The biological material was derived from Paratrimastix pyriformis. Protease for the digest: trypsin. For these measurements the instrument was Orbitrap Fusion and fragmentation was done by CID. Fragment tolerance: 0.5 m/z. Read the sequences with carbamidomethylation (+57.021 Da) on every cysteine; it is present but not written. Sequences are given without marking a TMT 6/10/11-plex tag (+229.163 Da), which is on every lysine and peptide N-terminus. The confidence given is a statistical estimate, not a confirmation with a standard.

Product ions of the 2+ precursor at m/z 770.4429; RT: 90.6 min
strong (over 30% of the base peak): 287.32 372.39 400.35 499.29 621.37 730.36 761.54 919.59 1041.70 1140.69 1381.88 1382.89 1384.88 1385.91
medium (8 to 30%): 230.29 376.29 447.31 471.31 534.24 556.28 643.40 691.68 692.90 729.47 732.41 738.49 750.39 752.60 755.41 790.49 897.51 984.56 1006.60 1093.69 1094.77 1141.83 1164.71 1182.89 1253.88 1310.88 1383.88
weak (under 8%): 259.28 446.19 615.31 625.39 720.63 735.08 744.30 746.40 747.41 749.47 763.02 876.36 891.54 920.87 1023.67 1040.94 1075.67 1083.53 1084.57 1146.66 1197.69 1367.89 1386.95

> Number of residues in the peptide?
It contains 11 residues.

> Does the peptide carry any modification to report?
The answer is no.

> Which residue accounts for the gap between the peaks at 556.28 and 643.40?
The gap comes to 87.12. The residue that fits is serine (S), residue mass 87.03.

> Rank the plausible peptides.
{"GIVGSFESSAK": "99%"}

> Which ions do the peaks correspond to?
ion	m/z
y8	1041.70
precursor-H2O++	761.54
y9	1140.69
b2	400.35
y4	621.37
b7	919.59
b3	499.29
a2	372.39
b1	287.32
y1	376.29
y6	897.51
y7	984.56
y5	750.39
b4	556.28
y2	447.31
b5	643.40
y3	534.24
b9	1093.69
b10	1164.71
b8	1006.60
b6	790.49
y9 13C	1141.83
a3	471.31
y10	1253.88
b9 13C	1094.77
y5-H2O	732.41
b9-H2O	1075.67
b10-H2O	1146.66
a7	891.54
b5-H2O	625.39
a1	259.28
y8-H2O	1023.67

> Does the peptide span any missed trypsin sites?
There are none.